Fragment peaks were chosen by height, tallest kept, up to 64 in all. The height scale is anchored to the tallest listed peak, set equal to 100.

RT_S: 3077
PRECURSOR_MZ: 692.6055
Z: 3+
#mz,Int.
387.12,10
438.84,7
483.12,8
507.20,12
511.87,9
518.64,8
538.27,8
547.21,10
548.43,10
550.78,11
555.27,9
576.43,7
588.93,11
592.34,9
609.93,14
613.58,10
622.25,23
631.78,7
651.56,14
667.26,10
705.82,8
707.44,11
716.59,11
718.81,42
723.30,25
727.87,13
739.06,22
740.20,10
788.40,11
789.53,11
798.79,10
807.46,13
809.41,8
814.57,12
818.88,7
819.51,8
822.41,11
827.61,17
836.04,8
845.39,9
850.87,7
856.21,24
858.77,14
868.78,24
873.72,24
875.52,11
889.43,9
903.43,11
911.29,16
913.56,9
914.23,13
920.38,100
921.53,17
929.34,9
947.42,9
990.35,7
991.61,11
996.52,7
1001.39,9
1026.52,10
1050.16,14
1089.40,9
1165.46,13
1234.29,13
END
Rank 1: SLGEC[Carbamidomethyl]C[Carbamidomethyl]DVEDSTTC[Carbamidomethyl]FN[Ammonia-loss]AK (0.70)
Observed mass: 2074.795 Da
Peaks accounted for: b4 = 387.12, b5 = 547.21, y5 = 622.25, b13-H2O²⁺ = 718.81, y6 = 723.30, b13²⁺ = 727.87, b7 = 822.41, y14²⁺ = 845.39, y8 = 911.29, y9 = 1026.52, b10 = 1165.46

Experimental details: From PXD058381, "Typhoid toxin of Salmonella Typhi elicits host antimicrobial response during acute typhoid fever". Organism(s): Homo sapiens. Sample details: material: blood plasma, immunodepleted of 14 abundant proteins. Digestion was done with trypsin. Instrument: LTQ Orbitrap Elite, CID. Low-resolution MS/MS; allow 0.5 m/z on fragment masses.